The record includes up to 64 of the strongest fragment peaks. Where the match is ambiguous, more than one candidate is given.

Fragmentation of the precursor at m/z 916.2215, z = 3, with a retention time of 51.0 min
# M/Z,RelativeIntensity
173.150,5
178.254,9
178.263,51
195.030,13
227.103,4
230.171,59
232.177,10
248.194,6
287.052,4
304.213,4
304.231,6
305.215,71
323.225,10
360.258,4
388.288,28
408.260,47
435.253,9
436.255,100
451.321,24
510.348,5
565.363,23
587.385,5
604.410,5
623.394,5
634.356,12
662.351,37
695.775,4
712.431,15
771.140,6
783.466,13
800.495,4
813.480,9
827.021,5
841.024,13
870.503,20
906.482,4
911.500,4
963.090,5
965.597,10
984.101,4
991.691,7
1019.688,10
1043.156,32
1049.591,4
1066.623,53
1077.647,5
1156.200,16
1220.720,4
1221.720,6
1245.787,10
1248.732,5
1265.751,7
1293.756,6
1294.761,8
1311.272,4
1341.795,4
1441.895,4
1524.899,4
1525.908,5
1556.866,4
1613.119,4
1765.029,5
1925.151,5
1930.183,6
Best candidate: [TMTpro]-MPEPGK[TMTpro]K[TMTpro]PVSAFNK[TMTpro]
Confidence: 99%
Modifications: a TMTpro tag on the N-terminus, a TMTpro tag on K6, a TMTpro tag on K7 and a TMTpro tag on K14; Chemical formula: C101[13C]28H212N22[15N]8O31S; Precursor mass error: +2.5 ppm; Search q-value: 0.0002; Protein's organism: Mus musculus
Fragment matches: 227.103 internal PE | 305.215 intact tag | 408.260 a1 | 436.255 b1 | 451.321 y1 | 565.363 y2 | 587.385 internal PGK[TMTpro] | 634.356 a3 | 662.351 b3 | 695.775 y11+++ | 712.431 y3 | 771.140 y13+++ | 783.466 y4 | 813.480 internal PEPGK[TMTpro] | 841.024 b7++ | 870.503 y5 | 1019.688 internal PGK[TMTpro]K[TMTpro] | 1043.156 y11++ | 1049.591 y7-NH3 | 1066.623 y7 | 1156.200 y13++ | 1245.787 internal PEPGK[TMTpro]K[TMTpro] | 1248.732 b6

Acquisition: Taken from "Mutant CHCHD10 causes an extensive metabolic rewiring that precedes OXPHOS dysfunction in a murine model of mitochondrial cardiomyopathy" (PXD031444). Sample species: Mus musculus. Experimental condition: material: heart. Proteins were digested with trypsin. Note that the data were acquired on Orbitrap Fusion Lumos with HCD fragmentation.